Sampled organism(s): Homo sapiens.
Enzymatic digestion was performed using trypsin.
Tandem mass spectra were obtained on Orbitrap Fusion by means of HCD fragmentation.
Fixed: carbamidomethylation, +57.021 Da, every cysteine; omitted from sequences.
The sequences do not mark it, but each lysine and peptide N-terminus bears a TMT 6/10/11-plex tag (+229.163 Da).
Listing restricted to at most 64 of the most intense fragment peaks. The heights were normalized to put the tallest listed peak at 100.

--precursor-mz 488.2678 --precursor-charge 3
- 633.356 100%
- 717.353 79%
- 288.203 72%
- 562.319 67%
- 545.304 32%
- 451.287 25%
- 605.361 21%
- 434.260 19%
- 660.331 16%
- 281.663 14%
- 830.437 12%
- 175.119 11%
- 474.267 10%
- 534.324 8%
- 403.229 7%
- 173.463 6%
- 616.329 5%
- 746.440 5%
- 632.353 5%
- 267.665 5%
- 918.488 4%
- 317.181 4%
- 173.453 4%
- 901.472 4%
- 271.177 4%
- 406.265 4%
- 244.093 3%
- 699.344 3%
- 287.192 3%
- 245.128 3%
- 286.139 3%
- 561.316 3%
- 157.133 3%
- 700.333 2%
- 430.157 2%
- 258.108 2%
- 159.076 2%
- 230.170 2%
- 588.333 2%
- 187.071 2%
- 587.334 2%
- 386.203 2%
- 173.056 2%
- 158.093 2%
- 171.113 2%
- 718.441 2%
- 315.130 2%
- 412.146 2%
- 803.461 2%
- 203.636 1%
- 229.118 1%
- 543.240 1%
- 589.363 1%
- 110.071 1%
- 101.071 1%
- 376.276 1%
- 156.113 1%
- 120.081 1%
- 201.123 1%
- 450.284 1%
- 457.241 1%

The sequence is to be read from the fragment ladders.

Converting the precursor at m/z 488.2678 (3+) to neutral mass gives 1461.782 Da.

Beginning at water plus a proton (19.018), read the y ions from the C-terminus:
y1 175.119: +156.101 = R
y2 288.203: +113.084 = L/I
y3 403.229: +115.026 = D
y4 474.267: +71.038 = A
y5 545.304: +71.037 = A
y6 660.331: +115.027 = D
y7 717.353: +57.022 = G
y8 830.437: +113.084 = L/I
y9 901.472: +71.035 = A
Gap between the last y ion and the whole peptide (MH+): 561.32 = a gap that this step does not resolve

b series, N-terminal residue first, counted from a proton (1.007):
b1 287.192: +286.185 = G with the terminal +229.16
b2 434.260: +147.068 = F
b3 562.319: +128.059 = Q
b4 633.356: +71.037 = A
b5 746.440: +113.084 = L/I
b6 803.461: +57.021 = G
b7 918.488: +115.027 = D

Sequence matched: GFQALGDAADIR (theoretical mass 1461.778 Da). These steps cannot tell L from I.

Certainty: 0.99
Peak assignments: 633.36: b4, 717.35: y7, 288.20: y2, 562.32: b3, 545.30: y5, 605.36: a4, 434.26: b2, 660.33: y6, 830.44: y8, 175.12: y1, 474.27: y4, 534.32: a3, 403.23: y3, 616.33: b4-NH3, 746.44: b5, 918.49: b7, 901.47: y9, 271.18: y2-NH3, 406.27: a2, 244.09: int. GDA, 699.34: y7-H2O, 287.19: b1, 286.14: int. LGD, 700.33: y7-NH3, 258.11: int. DAA, 159.08: int. DA-CO, 230.17: whole tag, 187.07: int. DA, 386.20: y3-NH3, 173.06: int. GD, 158.09: y1-NH3, 171.11: int. LG, 718.44: a5, 315.13: int. GDAA, 803.46: b6, 229.12: int. DI, 101.07: immonium Q, 120.08: immonium F, 201.12: int. DI-CO, 457.24: y4-NH3